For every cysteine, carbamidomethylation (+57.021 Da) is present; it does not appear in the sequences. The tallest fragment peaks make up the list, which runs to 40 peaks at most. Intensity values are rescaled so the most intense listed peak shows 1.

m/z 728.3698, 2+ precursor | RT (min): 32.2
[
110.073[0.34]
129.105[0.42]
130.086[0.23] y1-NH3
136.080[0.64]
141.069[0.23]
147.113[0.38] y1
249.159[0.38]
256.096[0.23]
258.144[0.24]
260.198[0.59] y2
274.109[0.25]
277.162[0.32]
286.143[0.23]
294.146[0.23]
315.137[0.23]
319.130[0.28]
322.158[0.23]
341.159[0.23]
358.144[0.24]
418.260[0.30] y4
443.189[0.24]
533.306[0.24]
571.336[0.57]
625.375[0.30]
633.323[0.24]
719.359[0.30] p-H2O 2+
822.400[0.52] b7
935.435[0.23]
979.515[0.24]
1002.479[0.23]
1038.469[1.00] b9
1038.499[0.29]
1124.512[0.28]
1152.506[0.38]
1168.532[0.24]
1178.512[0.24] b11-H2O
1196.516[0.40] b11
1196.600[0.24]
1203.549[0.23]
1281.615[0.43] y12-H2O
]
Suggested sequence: RFSGCTLTDGTLK, 90%
Modified residues: only the fixed ones
Formula: C61H102N18O21S
Monoisotopic mass: 1454.7188 Da
Precursor error: +4.3 ppm
Protein's organism: Mus musculus
Order taken from the database: R1-L7, T8-D9, G10-T11

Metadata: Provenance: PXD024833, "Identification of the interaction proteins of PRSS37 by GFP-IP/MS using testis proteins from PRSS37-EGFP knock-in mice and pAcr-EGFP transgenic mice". Sample species: Mus musculus. The sample: material: testis; genotype: pAcr-EGFP transgenic; extract: anti-GFP immunoprecipitation. The protein sample was treated with trypsin for digestion. The mass spectrometer was TripleTOF 5600.